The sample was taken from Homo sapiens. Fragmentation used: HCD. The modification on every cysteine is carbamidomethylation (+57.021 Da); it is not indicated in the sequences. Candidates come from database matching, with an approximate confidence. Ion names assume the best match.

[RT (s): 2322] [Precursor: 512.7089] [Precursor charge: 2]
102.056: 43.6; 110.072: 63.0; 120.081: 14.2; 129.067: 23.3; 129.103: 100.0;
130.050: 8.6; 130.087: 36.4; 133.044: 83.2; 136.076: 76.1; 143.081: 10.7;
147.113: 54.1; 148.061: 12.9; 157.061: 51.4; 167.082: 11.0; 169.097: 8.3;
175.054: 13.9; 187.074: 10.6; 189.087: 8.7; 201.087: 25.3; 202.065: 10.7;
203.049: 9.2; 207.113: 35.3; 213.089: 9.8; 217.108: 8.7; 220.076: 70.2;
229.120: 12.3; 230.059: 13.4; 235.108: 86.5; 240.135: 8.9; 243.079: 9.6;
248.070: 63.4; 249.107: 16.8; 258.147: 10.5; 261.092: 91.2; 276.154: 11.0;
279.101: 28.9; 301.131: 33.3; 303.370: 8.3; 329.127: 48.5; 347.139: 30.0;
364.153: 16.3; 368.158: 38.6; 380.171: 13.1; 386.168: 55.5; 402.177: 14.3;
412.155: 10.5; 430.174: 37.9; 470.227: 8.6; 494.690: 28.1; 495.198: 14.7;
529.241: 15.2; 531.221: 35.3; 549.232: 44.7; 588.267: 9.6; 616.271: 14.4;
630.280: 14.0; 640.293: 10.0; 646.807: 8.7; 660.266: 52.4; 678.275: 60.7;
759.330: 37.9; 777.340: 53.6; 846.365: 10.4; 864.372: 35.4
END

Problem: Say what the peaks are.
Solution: 102.056 is imm E, 110.072 is imm H, 130.050 is y1-H2O, 133.044 is a1, 136.076 is imm Y, 148.061 is y1, 220.076 is a2, 229.120 is int VE, 230.059 is b2-H2O, 248.070 is b2, 249.107 is y2, 301.131 is int YH, 329.127 is b3-H2O, 347.139 is b3, 368.158 is y3-H2O, 380.171 is y6-H2O^2+, 386.168 is y3, 402.177 is int YHT, 430.174 is b7-H2O^2+, 529.241 is int VEYH, 531.221 is y4-H2O, 549.232 is y4, 660.266 is y5-H2O, 678.275 is y5, 759.330 is y6-H2O, 777.340 is y6, 846.365 is y7-H2O, 864.372 is y7

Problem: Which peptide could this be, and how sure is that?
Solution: CSVEYHTE, firm